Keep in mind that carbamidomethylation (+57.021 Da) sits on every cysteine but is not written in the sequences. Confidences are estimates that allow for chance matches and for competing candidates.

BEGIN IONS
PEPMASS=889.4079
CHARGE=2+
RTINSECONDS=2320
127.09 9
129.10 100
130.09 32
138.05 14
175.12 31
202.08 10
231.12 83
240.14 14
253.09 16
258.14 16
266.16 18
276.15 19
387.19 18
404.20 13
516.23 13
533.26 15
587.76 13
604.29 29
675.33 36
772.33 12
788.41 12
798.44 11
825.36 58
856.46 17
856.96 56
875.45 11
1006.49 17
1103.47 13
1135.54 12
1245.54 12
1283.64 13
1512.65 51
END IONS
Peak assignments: [(129.10, "y1-H2O"), (825.36, "y14++"), (1512.65, "y13"), (675.33, "y6"), (130.09, "y1-NH3"), (604.29, "y5"), (276.15, "y2"), (266.16, "b2"), (387.19, "y3-H2O"), (1006.49, "y9"), (253.09, "HD internal"), (258.14, "y2-H2O"), (533.26, "y4"), (516.23, "y4-NH3"), (1103.47, "b9"), (587.76, "b10++"), (1135.54, "y10"), (1245.54, "b11"), (788.41, "y7"), (772.33, "b6"), (875.45, "y8")]
Leading candidate: KHDDFEMSLAAQEEK
Chance of being right: 99%
Close rivals: -
Mods: none; Chemical formula: C75H116N20O28S; Theoretical neutral mass: 1776.7989 Da; Intensity explained: 66%; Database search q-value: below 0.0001; Order not fixed by the main ion series: D3-F5, Q12-E13, E14-K15

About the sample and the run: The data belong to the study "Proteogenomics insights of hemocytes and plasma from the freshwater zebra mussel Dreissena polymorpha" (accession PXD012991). The sample under study is from Dreissena polymorpha. Proteolysis: trypsin. The instrument was Q Exactive.